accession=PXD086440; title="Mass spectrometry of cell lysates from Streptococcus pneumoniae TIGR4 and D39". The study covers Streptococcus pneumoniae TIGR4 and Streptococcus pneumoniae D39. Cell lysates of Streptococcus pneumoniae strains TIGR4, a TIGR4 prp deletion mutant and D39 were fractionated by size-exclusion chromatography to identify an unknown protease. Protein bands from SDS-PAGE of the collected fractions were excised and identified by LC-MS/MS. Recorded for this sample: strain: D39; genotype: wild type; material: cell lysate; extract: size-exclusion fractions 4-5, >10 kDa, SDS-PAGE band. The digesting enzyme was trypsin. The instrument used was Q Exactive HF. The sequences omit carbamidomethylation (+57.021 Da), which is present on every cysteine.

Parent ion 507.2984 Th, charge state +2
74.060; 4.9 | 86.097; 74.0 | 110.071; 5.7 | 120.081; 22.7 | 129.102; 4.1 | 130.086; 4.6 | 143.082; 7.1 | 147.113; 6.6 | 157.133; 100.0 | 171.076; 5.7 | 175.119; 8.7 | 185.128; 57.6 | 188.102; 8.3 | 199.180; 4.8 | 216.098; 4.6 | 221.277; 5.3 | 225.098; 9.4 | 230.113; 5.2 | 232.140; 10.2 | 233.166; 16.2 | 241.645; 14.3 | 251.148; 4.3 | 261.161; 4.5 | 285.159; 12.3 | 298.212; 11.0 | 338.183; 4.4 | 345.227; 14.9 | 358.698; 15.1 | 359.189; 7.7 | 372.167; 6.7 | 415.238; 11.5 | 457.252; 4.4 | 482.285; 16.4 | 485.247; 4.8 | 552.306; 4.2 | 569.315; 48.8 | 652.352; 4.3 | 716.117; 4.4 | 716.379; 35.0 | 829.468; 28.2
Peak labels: 175.119: y(1); 232.140: y(2); 345.227: y(3); 482.285: y(4); 241.645: y(4)++; 569.315: y(5); 285.159: y(5)++; 716.379: y(6); 358.698: y(6)++; 829.468: y(7); 415.238: y(7)++; 185.128: b(2); 298.212: b(3); 157.133: a(2); 225.098: int(SH); 233.166: int(LF-CO); 251.148: int(HL); 261.161: int(LF); 338.183: int(SHL); 372.167: int(FSH); 485.247: int(LFSH); 86.097: imm. L/I; 110.071: imm. H; 120.081: imm. F
Possible sequences:
* AILFSHLGR	0.99
Mods: none
Calculated monoisotopic mass: 1012.5818 Da
Matched intensity: 86%
Bond coverage: 7 of 8
Protein match: Phosphoglycerate kinase (pgk, Q04LZ5)
Position in protein: 54-62
Protein's organism: Streptococcus pneumoniae
Precursor neutral mass: 1012.582 Da